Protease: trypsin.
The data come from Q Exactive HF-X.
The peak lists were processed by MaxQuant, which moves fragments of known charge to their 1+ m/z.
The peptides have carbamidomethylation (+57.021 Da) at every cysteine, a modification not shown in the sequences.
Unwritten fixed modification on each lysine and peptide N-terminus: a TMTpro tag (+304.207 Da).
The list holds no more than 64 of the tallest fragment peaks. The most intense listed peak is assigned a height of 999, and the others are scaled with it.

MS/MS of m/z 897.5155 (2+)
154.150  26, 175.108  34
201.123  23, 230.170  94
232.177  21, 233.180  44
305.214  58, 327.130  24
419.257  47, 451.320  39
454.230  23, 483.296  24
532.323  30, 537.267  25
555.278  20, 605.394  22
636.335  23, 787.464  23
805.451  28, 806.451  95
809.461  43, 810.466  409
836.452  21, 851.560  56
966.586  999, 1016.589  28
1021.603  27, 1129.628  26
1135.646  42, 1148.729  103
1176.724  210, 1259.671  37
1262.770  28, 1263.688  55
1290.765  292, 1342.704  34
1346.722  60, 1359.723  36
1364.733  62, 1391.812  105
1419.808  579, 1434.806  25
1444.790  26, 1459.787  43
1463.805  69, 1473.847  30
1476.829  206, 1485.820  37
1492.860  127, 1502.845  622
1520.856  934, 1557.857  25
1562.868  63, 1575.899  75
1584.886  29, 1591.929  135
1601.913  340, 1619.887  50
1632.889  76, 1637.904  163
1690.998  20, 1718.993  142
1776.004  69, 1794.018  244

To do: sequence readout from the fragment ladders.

Precursor m/z 897.5155, charge 2+, neutral mass 1793.016 Da.

b series (read from the N-terminus; start 1.007, a proton):
b1 419.257: +418.250 = N with the terminal +304.21
b2 851.560: +432.303 = K(+304.21)
b3 966.586: +115.026 = D
b5 1176.724: +210.138 = a gap, perhaps L/I + P
b6 1290.765: +114.041 = N
b7 1419.808: +129.043 = E
b8 1520.856: +101.048 = T
b10 1718.993: +198.137 = maybe V + V
(MH+ - H2O) less the final b ion: 57.02 = G

Result: NKD[210.138]NET[198.137]G, incomplete where a mass is shown.

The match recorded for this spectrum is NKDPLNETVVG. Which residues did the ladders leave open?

210.138 = PL (calculated 210.137)
198.137 = VV (calculated 198.137)
Total: 1793.018 Da calculated, 1793.016 Da from the precursor.

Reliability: 99%
Fragment assignments: y2 +VG (175.108), b1 +N (419.257), b2 +K (851.560), b3 +D (966.586), b5 +PL (1176.724), b6 +N (1290.765), b7 +E (1419.808), b8 +T (1520.856), b9(2+) +V (810.466), b10 +V (1718.993), b8-H2O (1502.845), b9-H2O (1601.913), a5 (1148.729), a6 (1262.770), a7 (1391.812), a8 (1492.860), a10 (1690.998), precursor (1794.018), int. TV (201.123), int. PLNE (454.230), int. PLNET (555.278), whole tag (305.214)